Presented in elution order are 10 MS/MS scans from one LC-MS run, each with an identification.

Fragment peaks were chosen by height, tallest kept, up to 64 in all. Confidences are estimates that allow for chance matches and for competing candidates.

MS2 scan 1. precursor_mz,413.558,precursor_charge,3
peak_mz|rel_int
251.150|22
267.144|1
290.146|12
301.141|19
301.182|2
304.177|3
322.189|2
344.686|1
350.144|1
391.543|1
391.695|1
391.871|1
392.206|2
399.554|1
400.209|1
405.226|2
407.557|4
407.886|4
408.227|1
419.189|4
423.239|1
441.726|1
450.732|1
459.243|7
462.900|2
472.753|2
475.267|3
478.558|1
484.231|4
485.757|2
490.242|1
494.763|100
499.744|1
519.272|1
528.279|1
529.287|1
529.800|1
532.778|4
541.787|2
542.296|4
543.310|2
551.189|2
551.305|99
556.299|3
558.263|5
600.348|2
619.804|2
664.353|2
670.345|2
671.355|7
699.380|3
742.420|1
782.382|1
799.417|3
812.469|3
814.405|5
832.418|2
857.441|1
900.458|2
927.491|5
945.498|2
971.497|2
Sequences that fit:
#1 HLATQLREDR (99%)
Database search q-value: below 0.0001
Protein: 3-hydroxyacyl-CoA dehydrogenase (MXAN_2179, Q1DAC1)
Protein's organism: Myxococcus xanthus
Order not shown by the fragments: H1-L2, L6-R7
Annotation:
m/z 290.146: y2+
m/z 419.189: y3+
m/z 344.686: y5++
m/z 459.243: y7++
m/z 494.763: y8++
m/z 251.150: b2+
m/z 322.189: b3+
m/z 423.239: b4+
m/z 475.267: b8++
m/z 532.778: b9++
m/z 558.263: y4-NH3+
m/z 671.355: y5-NH3+
m/z 799.417: y6-NH3+
m/z 400.209: y6-NH3++
m/z 900.458: y7-NH3+
m/z 450.732: y7-NH3++
m/z 971.497: y8-NH3+
m/z 485.757: y8-H2O++
m/z 542.296: y9-H2O++
m/z 304.177: b3-H2O+
m/z 405.226: b4-H2O+
m/z 267.144: b5-H2O++
m/z 407.557: precursor-H2O+++
m/z 407.886: precursor-NH3+++

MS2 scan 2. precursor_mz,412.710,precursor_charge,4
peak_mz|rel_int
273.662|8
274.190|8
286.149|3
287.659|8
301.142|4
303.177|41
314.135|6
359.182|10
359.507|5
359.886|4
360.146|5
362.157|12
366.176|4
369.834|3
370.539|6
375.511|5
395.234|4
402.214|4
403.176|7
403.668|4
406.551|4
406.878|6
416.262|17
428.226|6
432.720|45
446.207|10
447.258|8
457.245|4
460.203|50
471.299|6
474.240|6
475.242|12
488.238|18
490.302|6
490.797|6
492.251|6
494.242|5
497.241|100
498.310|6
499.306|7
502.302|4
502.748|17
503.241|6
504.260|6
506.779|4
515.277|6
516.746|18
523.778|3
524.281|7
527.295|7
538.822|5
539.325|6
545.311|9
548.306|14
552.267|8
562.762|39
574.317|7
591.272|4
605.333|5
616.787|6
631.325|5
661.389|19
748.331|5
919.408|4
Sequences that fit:
#1 LSHSEHNNLAELGAR (90%)
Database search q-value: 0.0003
Order not shown by the fragments: L1-N7, G13-R15
Annotation:
m/z 303.177: y3+
m/z 416.262: y4+
m/z 545.311: y5+
m/z 403.176: b7++
m/z 919.408: b8+
m/z 460.203: b8++
m/z 516.746: b9++
m/z 552.267: b10++
m/z 616.787: b11++
m/z 286.149: y3-NH3+
m/z 527.295: y5-H2O+
Likely co-fragmented peptide: HSHLVLTSAAAK/3 at m/z 412.23, with b3+ 362.157, y5+ 447.258, b4+ 475.242, y6+ 548.306, y7+ 661.389

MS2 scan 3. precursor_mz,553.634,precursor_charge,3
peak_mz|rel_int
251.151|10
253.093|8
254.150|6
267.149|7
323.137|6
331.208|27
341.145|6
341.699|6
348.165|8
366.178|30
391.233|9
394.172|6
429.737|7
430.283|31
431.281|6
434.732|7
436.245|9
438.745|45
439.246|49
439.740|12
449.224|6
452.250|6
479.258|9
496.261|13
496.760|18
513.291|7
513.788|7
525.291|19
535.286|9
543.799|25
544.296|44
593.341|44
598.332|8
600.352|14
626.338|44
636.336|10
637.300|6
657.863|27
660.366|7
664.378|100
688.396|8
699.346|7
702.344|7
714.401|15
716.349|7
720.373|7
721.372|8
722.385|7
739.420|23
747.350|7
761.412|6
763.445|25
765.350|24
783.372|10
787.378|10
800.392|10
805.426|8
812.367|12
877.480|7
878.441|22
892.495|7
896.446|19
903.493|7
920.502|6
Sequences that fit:
#1 EGPGADKQLVAYVVGR (99%)
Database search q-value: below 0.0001
Protein: Non-ribosomal peptide synthase MxaA (MXAN_4525, Q1D3T0)
Protein's organism: Myxococcus xanthus
Order not shown by the fragments: E1-P3, A5-Q8, V14-R16
Annotation:
m/z 331.208: y3+
m/z 430.283: y4+
m/z 593.341: y5+
m/z 664.378: y6+
m/z 763.445: y7+
m/z 688.396: y13++
m/z 341.145: b4+
m/z 783.372: b8+
m/z 896.446: b9+
m/z 323.137: b4-H2O+
m/z 394.172: b5-H2O+
m/z 637.300: b7-H2O+
m/z 765.350: b8-H2O+
m/z 878.441: b9-H2O+

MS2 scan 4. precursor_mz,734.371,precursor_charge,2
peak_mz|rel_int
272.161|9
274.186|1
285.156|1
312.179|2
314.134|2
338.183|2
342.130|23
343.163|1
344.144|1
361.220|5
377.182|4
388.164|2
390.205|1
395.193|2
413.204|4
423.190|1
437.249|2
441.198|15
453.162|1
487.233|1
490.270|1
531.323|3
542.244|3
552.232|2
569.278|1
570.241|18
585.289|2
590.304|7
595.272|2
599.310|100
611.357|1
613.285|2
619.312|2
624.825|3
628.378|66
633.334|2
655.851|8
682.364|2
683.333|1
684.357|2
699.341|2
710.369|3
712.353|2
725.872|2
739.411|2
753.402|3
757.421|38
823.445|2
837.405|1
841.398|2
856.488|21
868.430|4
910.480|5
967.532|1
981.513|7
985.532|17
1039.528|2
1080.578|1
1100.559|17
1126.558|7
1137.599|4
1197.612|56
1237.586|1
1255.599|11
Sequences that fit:
#1 AMQGVLDALQEHR (90%)
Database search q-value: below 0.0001
Protein: Restriction/modification enzyme (MXAN_1808, Q1DBB9)
Protein's organism: Myxococcus xanthus
Order not shown by the fragments: A1-M2, Q10-E11, H12-R13
Annotation:
m/z 312.179: y2+
m/z 569.278: y4+
m/z 682.364: y5+
m/z 753.402: y6+
m/z 868.430: y7+
m/z 981.513: y8+
m/z 1080.578: y9+
m/z 1137.599: y10+
m/z 633.334: y11++
m/z 388.164: b4+
m/z 487.233: b5+
m/z 624.825: y11-NH3++

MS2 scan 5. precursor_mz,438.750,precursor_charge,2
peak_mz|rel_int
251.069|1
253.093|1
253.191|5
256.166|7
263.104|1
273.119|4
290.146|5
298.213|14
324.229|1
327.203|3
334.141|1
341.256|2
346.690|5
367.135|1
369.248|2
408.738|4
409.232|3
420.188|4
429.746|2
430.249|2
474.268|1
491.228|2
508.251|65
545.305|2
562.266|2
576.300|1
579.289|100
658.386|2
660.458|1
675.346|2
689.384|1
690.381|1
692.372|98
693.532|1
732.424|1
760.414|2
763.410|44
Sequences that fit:
#1 LALEGAFR (90%)
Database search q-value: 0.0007
Protein: Sigma-54 dependent DNA-binding reponse regulator (MXAN_3811, Q1D5T0)
Protein's organism: Myxococcus xanthus
Order not shown by the fragments: E4-R8
Annotation:
m/z 579.289: y5+
m/z 290.146: y5++
m/z 692.372: y6+
m/z 346.690: y6++
m/z 763.410: y7+
m/z 298.213: b3+
m/z 562.266: y5-NH3+
m/z 675.346: y6-NH3+
m/z 429.746: precursor-H2O++

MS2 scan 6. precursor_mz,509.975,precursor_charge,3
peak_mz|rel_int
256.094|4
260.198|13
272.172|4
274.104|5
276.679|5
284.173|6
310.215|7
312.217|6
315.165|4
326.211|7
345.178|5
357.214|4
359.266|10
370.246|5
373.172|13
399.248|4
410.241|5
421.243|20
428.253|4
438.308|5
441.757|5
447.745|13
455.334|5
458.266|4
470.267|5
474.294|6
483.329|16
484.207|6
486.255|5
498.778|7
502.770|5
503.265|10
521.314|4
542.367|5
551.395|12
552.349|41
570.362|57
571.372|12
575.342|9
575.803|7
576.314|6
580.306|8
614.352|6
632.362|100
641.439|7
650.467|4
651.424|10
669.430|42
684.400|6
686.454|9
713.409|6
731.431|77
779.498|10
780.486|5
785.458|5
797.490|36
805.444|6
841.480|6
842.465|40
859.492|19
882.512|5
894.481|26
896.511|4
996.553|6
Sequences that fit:
#1 KLAGLSVQVGTDVLK (99%)
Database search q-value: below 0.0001
Protein: ABC1 domain protein (MXAN_0725, Q1DED0)
Protein's organism: Myxococcus xanthus
Order not shown by the fragments: K1-G4, L14-K15
Annotation:
m/z 260.198: y2+
m/z 359.266: y3+
m/z 474.294: y4+
m/z 575.342: y5+
m/z 632.362: y6+
m/z 731.431: y7+
m/z 859.492: y8+
m/z 370.246: b4+
m/z 483.329: b5+
m/z 570.362: b6+
m/z 669.430: b7+
m/z 797.490: b8+
m/z 399.248: b8++
m/z 614.352: y6-H2O+
m/z 357.214: y7-H2O++
m/z 841.480: y8-H2O+
m/z 842.465: y8-NH3+
m/z 421.243: y8-H2O++
m/z 552.349: b6-H2O+
m/z 276.679: b6-H2O++
m/z 651.424: b7-H2O+
m/z 326.211: b7-H2O++
m/z 455.334: a5+
m/z 542.367: a6+
m/z 641.439: a7+
m/z 256.094: internal GTD-H2O
m/z 274.104: internal GTD
m/z 315.165: internal SVQ
m/z 373.172: internal VGTD
m/z 428.253: internal LSVQ
Likely co-fragmented peptide: KLPVIVEVYGGPTTTVVHK/4 at m/z 510.05, with y2+ 284.173, b4+ 438.308, b5+ 551.395, y7+ 785.458, y8+ 882.512, y10+ 996.553

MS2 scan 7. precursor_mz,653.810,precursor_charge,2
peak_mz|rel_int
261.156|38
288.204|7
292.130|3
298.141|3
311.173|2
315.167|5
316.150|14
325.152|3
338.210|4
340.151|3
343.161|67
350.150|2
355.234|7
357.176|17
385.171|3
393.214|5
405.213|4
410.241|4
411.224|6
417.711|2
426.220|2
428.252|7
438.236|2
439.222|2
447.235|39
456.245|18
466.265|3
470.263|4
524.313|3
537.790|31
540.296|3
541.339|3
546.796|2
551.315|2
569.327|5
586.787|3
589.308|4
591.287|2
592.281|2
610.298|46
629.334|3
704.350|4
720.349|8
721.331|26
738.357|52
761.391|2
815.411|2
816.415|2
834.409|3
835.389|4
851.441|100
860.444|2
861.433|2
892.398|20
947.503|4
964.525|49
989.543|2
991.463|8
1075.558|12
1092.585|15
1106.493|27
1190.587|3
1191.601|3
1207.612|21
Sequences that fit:
#1 TVDVGMDWDLR (90%)
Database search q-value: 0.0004
Protein: Rhs element Vgr family protein (MXAN_5573, Q1D0W1)
Protein's organism: Myxococcus xanthus
Order not shown by the fragments: T1-V2, G5-D7, W8-D9, L10-R11
Annotation:
m/z 288.204: y2+
m/z 589.308: y4+
m/z 892.398: y7+
m/z 991.463: y8+
m/z 1106.493: y9+
m/z 316.150: b3+
m/z 298.141: b3-H2O+
Likely co-fragmented peptide: VDQLLQYWGGK/2 at m/z 653.84, with y3+ 261.156, b3+ 343.161, y4+ 447.235, b4+ 456.245, b5+ 569.327, y5+ 610.298, y6+ 738.357, y7+ 851.441, y8+ 964.525, y9+ 1092.585, y10+ 1207.612

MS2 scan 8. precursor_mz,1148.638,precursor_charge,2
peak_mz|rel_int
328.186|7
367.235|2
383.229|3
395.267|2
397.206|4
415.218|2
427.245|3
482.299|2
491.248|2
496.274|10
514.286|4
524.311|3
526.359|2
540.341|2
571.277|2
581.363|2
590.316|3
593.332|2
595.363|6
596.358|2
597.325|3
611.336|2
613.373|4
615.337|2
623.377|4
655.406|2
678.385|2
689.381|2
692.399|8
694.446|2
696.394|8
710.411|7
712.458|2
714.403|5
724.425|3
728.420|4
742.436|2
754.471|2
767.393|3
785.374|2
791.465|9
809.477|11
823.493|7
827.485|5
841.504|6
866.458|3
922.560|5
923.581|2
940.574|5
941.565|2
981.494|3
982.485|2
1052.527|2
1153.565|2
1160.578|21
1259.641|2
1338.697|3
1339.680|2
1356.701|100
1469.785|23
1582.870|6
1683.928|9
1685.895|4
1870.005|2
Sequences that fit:
#1 VVEVSVTLLPVPSSAEVVDATGK (99%)
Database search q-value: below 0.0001
Protein: Dihydroorotase (pyrC, Q1D6L8)
Protein's organism: Myxococcus xanthus
Order not shown by the fragments: V1-E3, P12-E16, D19-K23
Annotation:
m/z 491.248: y5+
m/z 590.316: y6+
m/z 689.381: y7+
m/z 1160.578: y12+
m/z 1259.641: y13+
m/z 1356.701: y14+
m/z 1469.785: y15+
m/z 1582.870: y16+
m/z 1683.928: y17+
m/z 1870.005: y19+
m/z 328.186: b3+
m/z 514.286: b5+
m/z 714.403: b7+
m/z 827.485: b8+
m/z 940.574: b9+
m/z 1338.697: y14-H2O+
m/z 1339.680: y14-NH3+
m/z 496.274: b5-H2O+
m/z 696.394: b7-H2O+
m/z 809.477: b8-H2O+
m/z 922.560: b9-H2O+
m/z 415.218: internal VEVS

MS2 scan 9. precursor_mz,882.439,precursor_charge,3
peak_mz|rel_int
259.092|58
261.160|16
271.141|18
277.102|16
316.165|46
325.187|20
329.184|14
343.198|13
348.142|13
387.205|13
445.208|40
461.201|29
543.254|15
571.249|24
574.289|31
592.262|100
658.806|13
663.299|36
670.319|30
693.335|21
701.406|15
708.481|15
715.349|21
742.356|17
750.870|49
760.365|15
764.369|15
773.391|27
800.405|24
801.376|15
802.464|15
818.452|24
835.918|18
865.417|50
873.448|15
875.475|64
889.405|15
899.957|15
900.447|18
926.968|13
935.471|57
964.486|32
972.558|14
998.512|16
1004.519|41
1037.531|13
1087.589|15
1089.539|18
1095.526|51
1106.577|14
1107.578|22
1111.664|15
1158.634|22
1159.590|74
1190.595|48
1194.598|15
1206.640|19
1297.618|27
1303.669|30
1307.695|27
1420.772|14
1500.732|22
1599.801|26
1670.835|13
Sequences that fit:
#1 ATNSELSEARQELAVAQAIAPFAEE (90%)
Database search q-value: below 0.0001
Protein: Protein phosphatase/cyclic nucleotide-binding domain protein (MXAN_4398, Q1D452)
Protein's organism: Myxococcus xanthus
Order not shown by the fragments: A1-E12, P21-F22
Annotation:
m/z 277.102: y2+
m/z 348.142: y3+
m/z 592.262: y5+
m/z 663.299: y6+
m/z 658.806: b12++
m/z 715.349: b13++
m/z 1500.732: b14+
m/z 750.870: b14++
m/z 1599.801: b15+
m/z 800.405: b15++
m/z 1670.835: b16+
m/z 835.918: b16++
m/z 899.957: b17++
m/z 935.471: b18++
m/z 259.092: y2-H2O+
m/z 742.356: b14-NH3++
m/z 926.968: b18-NH3++
m/z 271.141: internal AQA
m/z 316.165: internal APF
m/z 387.205: internal APFA
m/z 445.208: internal PFAE
Likely co-fragmented peptide: SPFELWEGPGGVLYGR/2 at m/z 882.44, with b4+ 461.201, b5+ 574.289, b6+ 760.365, y8+ 818.452, y9+ 875.475, b7+ 889.405, y10+ 1004.519, y11+ 1190.595

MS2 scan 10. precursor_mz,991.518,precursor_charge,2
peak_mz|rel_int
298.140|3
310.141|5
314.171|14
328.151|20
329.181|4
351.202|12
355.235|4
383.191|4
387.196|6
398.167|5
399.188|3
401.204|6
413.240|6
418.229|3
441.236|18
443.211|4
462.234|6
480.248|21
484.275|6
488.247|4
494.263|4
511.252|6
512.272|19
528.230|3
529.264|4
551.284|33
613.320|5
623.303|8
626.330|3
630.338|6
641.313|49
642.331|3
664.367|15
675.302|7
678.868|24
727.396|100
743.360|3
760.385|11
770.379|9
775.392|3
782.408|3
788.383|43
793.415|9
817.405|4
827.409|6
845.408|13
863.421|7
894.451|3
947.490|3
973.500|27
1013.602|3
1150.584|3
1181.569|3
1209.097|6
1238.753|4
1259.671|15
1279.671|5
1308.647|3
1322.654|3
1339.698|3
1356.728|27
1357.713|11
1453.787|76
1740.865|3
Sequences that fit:
#1 AELSQPPPGPFLFLTPDR (90%)
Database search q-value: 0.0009
Protein: Chemotaxis protein CheW (cheW, Q1D8X1)
Protein's organism: Myxococcus xanthus
Order not shown by the fragments: A1-L3, P8-L14, P16-R18
Annotation:
m/z 387.196: y3+
m/z 488.247: y4+
m/z 1259.671: y11+
m/z 630.338: y11++
m/z 1356.728: y12+
m/z 678.868: y12++
m/z 1453.787: y13+
m/z 727.396: y13++
m/z 314.171: b3+
m/z 401.204: b4+
m/z 529.264: b5+
m/z 1339.698: y12-NH3+
m/z 947.490: y17-NH3++
m/z 383.191: b4-H2O+
m/z 511.252: b5-H2O+
m/z 329.181: internal LSQ

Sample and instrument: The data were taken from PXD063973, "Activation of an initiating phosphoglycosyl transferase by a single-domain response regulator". Sample: Myxococcus xanthus DK 1622. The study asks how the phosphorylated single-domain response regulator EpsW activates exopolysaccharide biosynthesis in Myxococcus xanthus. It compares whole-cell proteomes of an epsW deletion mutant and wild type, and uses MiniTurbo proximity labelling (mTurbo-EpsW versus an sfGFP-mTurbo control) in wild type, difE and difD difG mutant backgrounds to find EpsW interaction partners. Recorded for this sample: strain: DK1622 background; material: cells. The peptides come from proteins digested with trypsin. The peptide ions were fragmented by HCD; the mass spectrometer was Orbitrap Exploris 480.